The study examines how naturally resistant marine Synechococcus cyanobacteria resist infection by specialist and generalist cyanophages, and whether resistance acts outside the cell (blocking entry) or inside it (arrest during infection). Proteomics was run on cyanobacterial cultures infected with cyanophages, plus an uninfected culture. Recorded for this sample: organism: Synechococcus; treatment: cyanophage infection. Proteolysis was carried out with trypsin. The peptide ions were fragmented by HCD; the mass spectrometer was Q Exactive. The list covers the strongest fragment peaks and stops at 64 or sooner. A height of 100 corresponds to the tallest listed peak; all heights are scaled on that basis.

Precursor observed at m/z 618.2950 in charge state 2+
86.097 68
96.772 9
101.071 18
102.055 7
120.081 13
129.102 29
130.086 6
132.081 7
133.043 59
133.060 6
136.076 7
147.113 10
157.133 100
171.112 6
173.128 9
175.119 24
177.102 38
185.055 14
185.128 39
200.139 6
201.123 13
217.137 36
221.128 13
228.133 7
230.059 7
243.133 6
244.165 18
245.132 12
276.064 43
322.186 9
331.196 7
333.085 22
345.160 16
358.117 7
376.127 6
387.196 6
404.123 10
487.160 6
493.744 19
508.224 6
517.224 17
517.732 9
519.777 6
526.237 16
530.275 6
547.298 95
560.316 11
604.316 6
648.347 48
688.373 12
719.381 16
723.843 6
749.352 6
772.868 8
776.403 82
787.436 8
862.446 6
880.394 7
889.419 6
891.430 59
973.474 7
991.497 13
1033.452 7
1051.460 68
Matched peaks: y1 175.119; y2 322.186; y4 547.298; y5 648.347; y6 719.381; y7 776.403; y8 891.430; y9 1051.460; y9 2+ 526.237; b2 185.128; b3 345.160; y4-NH3 530.275; y9-H2O 1033.452; y9-H2O 2+ 517.224; a2 157.133; internal C[Carbamidomethyl]D 276.064; internal C[Carbamidomethyl]DG 333.085; internal C[Carbamidomethyl]DGA 404.123; immonium L/I 86.097; immonium Q 101.071; immonium F 120.081; immonium C(cam) 133.043
Match: AIC[Carbamidomethyl]DGATPQFR
Estimated probability: 0.99
Mods: carbamidomethylation on C3
Elemental formula: C52H82N16O17S
Calculated monoisotopic mass: 1234.5765 Da
Precursor mass error: -0.8 ppm
Explained intensity: 66%
Bond coverage: 8 of 10
Order not fixed by the main ion series: A1-I2, P8-Q9